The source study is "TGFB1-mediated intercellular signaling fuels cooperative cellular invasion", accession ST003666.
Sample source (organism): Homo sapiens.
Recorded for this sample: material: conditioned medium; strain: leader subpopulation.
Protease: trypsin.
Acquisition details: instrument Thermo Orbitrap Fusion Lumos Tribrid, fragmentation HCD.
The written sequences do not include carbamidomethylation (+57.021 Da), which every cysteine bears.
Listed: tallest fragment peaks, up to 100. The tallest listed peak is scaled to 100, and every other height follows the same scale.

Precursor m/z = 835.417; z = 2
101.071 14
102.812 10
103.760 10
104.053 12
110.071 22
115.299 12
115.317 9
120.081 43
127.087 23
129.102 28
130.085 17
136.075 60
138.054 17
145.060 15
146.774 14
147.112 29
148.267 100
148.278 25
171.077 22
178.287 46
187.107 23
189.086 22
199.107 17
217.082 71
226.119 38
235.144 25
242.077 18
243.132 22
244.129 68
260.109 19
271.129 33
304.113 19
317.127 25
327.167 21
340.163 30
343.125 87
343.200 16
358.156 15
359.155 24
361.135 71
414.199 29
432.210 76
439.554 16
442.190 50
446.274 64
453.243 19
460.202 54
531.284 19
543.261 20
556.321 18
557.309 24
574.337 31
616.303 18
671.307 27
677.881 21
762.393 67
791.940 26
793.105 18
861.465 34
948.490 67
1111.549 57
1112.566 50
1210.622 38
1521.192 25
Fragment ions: 147.112 -> y_1 +K, 446.274 -> y_3 +WL, 574.337 -> y_4 +Q, 762.393 -> y_6 +GM, 861.465 -> y_7 +V, 948.490 -> y_8 +S, 1111.549 -> y_9 +Y, 1210.622 -> y_10 +V, 217.082 -> b_2 +TD, 304.113 -> b_3 +S, 361.135 -> b_4 +G, 460.202 -> b_5 +V, 129.102 -> y_1-H2O, 130.085 -> y_1-NH3, 556.321 -> y_4-H2O, 557.309 -> y_4-NH3, 343.125 -> b_4-H2O, 442.190 -> b_5-H2O, 189.086 -> a_2, 432.210 -> a_5, 145.060 -> internal SG, 187.107 -> internal SV, 226.119 -> internal SGV-H2O, 244.129 -> internal SGV, 317.127 -> internal GMQ, 359.155 -> internal DSGV, 101.071 -> immonium Q, 104.053 -> immonium M, 136.075 -> immonium Y
Peptide: TDSGVVYSVGMQWLK
Probability: 99%
Monoisotopic mass: 1668.8181 Da
Cleavages seen: 11 of 14
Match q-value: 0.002
Protein: Fibronectin (FN1, P02751)
Location: 310-324
Protein's organism: Homo sapiens
Precursor neutral mass: 1668.819 Da
Cleavage: one end was not made by the enzyme
Residues the ladder does not order: T1-D2, G10-M11, W13-L14